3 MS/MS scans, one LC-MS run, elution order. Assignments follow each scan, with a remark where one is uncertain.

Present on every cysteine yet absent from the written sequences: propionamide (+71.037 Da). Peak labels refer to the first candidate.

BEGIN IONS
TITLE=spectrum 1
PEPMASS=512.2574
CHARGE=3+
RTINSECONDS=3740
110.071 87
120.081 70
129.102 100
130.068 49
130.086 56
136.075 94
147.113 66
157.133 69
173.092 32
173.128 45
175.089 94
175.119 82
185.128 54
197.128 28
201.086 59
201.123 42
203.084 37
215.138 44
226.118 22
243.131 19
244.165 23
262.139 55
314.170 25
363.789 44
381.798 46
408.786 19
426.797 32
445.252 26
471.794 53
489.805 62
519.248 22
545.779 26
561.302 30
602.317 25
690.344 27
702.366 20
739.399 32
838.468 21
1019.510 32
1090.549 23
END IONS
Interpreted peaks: y1 +K = 147.11; y2 +D = 262.14; y4 +WL = 561.30; y5 +E = 690.34; y8 +SNK = 1019.51; y9 +A = 1090.55; y9 2+ = 545.78; y10 2+ +L = 602.32; y12 2+ +AE = 702.37; b2 +MA = 203.08; y1-H2O = 129.10; y1-NH3 = 130.09; a2 = 175.09; AEL internal = 314.17
Interpretation: MAELASNKEWLDK (firm)
Precursor neutral mass: 1533.750 Da

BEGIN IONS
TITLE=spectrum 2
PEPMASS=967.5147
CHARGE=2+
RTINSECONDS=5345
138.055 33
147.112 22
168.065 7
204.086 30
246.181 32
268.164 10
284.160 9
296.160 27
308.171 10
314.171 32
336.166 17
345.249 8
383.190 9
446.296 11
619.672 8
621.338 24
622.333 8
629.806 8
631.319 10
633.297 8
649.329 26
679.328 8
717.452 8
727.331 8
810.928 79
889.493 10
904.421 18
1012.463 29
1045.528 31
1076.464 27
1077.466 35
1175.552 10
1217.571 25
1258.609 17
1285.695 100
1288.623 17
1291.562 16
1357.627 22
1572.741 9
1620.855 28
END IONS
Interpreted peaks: y1 +K = 147.11; y2 +V = 246.18; y3 +V = 345.25; y4 +T = 446.30; y7 +ASL = 717.45; y9 +GD = 889.49; y13 = 1285.70; y16 +PTH = 1620.86; y16 2+ = 810.93; b3 +VS[+27.9949]V = 314.17; b6 +PTH = 649.33; b10 = 1045.53; b12 +GD = 1217.57; b13 +A = 1288.62; b3-H2O = 296.16; b6-H2O = 631.32; b14-H2O = 1357.63; b14-H2O 2+ = 679.33; a6 = 621.34; PTH internal = 336.17; PTHPEA internal = 633.30
Interpretation: VS[+27.9949]VPTHPEAVGDASLTVVK (tentative); else [+27.9949]-VSVPTHPEAVGDASLTVVK (speculative)
Same sequence; the site is what is uncertain.
Precursor neutral mass: 1933.015 Da

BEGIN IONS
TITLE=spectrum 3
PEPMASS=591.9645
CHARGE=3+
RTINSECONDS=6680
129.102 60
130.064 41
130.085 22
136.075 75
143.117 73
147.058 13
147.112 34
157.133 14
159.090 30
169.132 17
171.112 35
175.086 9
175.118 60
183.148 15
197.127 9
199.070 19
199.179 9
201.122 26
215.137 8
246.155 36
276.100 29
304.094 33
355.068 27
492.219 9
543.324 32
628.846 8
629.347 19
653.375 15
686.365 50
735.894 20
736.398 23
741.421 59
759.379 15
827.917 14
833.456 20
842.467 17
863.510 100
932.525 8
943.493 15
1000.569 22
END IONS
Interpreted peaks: y1 +R = 175.12; y5 = 653.38; y7 +PL = 863.51; y8 +H = 1000.57; y12 2+ = 628.85; y13 2+ +N[+0.9840] = 686.37; y14 2+ +V = 735.89; b2 +CE = 304.09; a1 = 147.06; a2 = 276.10; y14 2+ iso1 = 736.40
Interpretation: CEVN[+0.9840]GAGAHPLFAFLR (good)
Precursor neutral mass: 1772.872 Da

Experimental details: Species of origin: Homo sapiens. Pathological Tau was isolated from post-mortem brain tissue of people with different tauopathies to find disease-specific molecular features. This subset compares progressive supranuclear palsy, corticobasal degeneration and Pick's disease in one brain region (Brodmann area 39). Sample conditions: material: brain tissue, Brodmann area 39; extract: sarkosyl-insoluble fraction; clinical group: corticobasal degeneration. enzyme=trypsin. The measurements used Q Exactive HF as the mass spectrometer and HCD for fragmentation.